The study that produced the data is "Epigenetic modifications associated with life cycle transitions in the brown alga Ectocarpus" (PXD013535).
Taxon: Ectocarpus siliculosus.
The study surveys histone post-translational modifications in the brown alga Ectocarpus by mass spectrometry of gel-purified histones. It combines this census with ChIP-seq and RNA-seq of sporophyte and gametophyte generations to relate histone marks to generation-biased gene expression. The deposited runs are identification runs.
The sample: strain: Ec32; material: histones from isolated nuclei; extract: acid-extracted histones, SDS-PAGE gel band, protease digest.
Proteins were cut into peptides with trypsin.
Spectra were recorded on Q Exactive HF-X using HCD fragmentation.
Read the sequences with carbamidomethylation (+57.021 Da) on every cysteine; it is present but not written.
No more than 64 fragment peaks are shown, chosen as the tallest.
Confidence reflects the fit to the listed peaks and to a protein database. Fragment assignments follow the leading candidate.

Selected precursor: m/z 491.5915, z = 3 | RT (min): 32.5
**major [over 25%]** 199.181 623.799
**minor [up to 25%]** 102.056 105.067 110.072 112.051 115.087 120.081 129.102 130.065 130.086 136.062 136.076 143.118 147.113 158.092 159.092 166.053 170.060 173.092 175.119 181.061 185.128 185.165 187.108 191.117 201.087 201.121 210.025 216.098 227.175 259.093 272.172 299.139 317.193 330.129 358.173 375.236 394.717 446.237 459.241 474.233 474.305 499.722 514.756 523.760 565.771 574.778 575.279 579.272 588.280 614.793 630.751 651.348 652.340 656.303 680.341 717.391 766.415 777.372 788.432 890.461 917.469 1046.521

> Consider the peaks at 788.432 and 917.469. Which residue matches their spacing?
Gap: 129.037 | Match: glutamate (E) | Residue mass: 129.043

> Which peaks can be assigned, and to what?
y1 = 175.119, y3 = 317.193, y4 = 446.237, y5 = 575.279, y6 = 717.391, y7 = 788.432, y7^2+ = 394.717, y8 = 917.469, y8^2+ = 459.241, y9 = 1046.521, y9^2+ = 523.760, y10^2+ = 588.280, y11^2+ = 623.799, y12^2+ = 680.341, b2 = 227.175, y1-NH3 = 158.092, y9-H2O^2+ = 514.756, y10-H2O^2+ = 579.272, y11-H2O^2+ = 614.793, a2 = 199.181, int AE-CO = 173.092, int IA = 185.128, int AE = 201.087, int EE = 259.093, int AEE = 330.129, Imm-E = 102.056

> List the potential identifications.
LIAEEEAK(+14.02)EEAAR
Confidence in the match: 0.90

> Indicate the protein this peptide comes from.
Eukaryotic translation initiation factor 5B (EIF5B, D8LKY1), residues 184 to 196.

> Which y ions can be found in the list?
y1, y3, y4, y5, y6, y7, y8, y9, y10, y11 and y12.

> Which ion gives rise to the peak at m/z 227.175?
m/z 227.175: b2, the first 2 residues (LI), charge 1+.

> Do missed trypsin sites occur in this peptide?
No site was missed.